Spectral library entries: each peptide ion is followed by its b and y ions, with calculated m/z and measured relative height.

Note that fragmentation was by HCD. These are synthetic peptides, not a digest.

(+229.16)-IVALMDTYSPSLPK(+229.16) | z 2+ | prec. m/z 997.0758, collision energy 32
* 343.254/28 [b1]
* 376.276/6 [y1]
* 442.323/26 [b2]
* 473.328/100 [y2]
* 513.360/31 [b3]
* 586.413/8 [y3]
* 626.444/32 [b4]
* 673.445/2 [y4]
* 757.484/15 [b5]
* 770.497/41 [y5]
* 857.529/20 [y6]
* 872.511/31 [b6]
* 973.559/15 [b7]
* 1020.593/9 [y7]
* 1121.640/15 [y8]
* 1136.622/11 [b8]
* 1223.654/21 [b9]
* 1236.667/11 [y9]
* 1367.708/11 [y10]
* 1407.739/6 [b11]
* 1480.792/6 [y11]
* 1520.823/7 [b12]
* 1551.829/6 [y12]
* 1650.897/5 [y13]

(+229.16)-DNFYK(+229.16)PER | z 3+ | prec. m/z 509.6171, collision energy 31
* 175.119/67 [y1]
* 345.197/25 [b1]
* 379.740/4 [y4++]
* 401.214/13 [y3]
* 459.240/10 [b2]
* 461.271/5 [y5++]
* 534.806/9 [y6++]
* 563.818/100 [b5++]
* 591.827/59 [y7++]
* 606.308/13 [b3]
* 612.345/3 [b6++]
* 676.866/91 [b7++]
* 769.372/4 [b4]
* 921.536/1 [y5]

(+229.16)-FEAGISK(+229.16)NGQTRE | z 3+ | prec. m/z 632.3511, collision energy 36
* 377.239/58 [b1]
* 506.281/91 [b2]
* 531.299/15 [y7++]
* 574.815/27 [y8++]
* 577.318/35 [b3]
* 596.361/95 [b7++]
* 631.357/11 [y9++]
* 634.340/100 [b4]
* 653.382/21 [b8++]
* 659.867/36 [y10++]
* 695.386/77 [y11++]
* 704.332/71 [y6]
* 747.424/66 [b5]
* 759.907/62 [y12++]
* 796.446/11 [b11++]
* 834.456/48 [b6]
* 1148.622/22 [y8]

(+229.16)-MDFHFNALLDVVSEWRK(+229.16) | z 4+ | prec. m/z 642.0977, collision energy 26
* 359.732/17 [y3++]
* 380.686/67 [b4++]
* 454.220/33 [b5++]
* 476.238/83 [b2]
* 511.242/50 [b6++]
* 546.760/83 [b7++]
* 566.837/33 [y7++]
* 603.302/33 [b8++]
* 623.306/17 [b3]
* 624.351/50 [y8++]
* 680.893/83 [y9++]
* 697.384/100 [y15+++]
* 717.358/17 [b10++]
* 737.435/50 [y10++]
* 760.365/17 [b4]
* 772.954/50 [y11++]
* 829.975/67 [y12++]
* 903.509/33 [y13++]

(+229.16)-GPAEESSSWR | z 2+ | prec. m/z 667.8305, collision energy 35
* 175.119/100 [y1]
* 287.192/4 [b1]
* 361.198/9 [y2]
* 448.230/6 [y3]
* 535.262/44 [y4]
* 800.399/37 [b6]
* 887.431/23 [b7]
* 974.463/32 [b8]
* 1160.542/21 [b9]

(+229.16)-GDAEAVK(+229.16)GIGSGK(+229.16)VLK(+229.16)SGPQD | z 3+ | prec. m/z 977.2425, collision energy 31
* 402.219/100 [b2]
* 929.554/50 [b13++]
* 1264.754/50 [y19++]